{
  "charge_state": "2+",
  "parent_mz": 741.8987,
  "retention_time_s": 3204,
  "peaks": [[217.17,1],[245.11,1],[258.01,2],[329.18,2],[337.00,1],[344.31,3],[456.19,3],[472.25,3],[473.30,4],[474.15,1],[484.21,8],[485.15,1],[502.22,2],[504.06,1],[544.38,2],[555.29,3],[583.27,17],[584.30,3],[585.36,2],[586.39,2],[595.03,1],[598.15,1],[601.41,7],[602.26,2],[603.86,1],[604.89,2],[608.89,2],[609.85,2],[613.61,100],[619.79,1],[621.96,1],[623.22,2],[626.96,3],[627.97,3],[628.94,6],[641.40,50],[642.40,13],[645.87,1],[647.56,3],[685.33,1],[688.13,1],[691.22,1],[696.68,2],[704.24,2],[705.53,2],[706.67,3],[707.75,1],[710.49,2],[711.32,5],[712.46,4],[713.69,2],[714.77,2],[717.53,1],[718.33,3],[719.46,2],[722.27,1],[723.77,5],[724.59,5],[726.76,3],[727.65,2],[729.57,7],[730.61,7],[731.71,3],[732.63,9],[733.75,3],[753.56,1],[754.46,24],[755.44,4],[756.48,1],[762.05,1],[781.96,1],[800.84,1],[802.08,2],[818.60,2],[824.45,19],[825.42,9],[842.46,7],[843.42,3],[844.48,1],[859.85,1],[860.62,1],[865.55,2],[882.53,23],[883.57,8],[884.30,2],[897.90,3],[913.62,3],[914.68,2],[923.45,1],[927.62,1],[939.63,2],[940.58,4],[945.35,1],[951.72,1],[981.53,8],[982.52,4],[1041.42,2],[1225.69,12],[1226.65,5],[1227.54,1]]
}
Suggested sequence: EQPFVQLPAGSGPR, 0.99
Theoretical neutral mass: 1481.7627 Da
Mass error: +13.6 ppm
Share of listed intensity explained: 66%
Observed mass: 1481.783 Da
Cleavage: one end was not made by the enzyme
Marked peaks:
y5+: 473.30
y7+: 641.40
y8+: 754.46
y9+: 882.53
y10+: 981.53
y12+: 1225.69
y12++: 613.61
b5+: 601.41
b7+: 842.46
y5-NH3+: 456.19
y9-NH3+: 865.55
b4-H2O+: 484.21
b5-H2O+: 583.27
b6-H2O+: 711.32
b7-H2O+: 824.45
precursor-H2O++: 732.63
y5+ iso1: 474.15
b5+ iso1: 602.26
y7+ iso1: 642.40
y8+ iso1: 755.44
b7+ iso1: 843.42
y9+ iso1: 883.57
y10+ iso1: 982.52
y12+ iso1: 1226.65

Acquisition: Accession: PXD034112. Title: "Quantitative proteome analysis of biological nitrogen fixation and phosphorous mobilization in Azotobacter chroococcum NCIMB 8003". Recorded for this sample: organism: Azotobacter chroococcum; strain: NCIMB 8003; material: cells. Peptides were generated by digestion with trypsin. The measurements used Orbitrap Fusion as the mass spectrometer and CID for fragmentation. The fragment scans are low resolution (about ±0.5 m/z).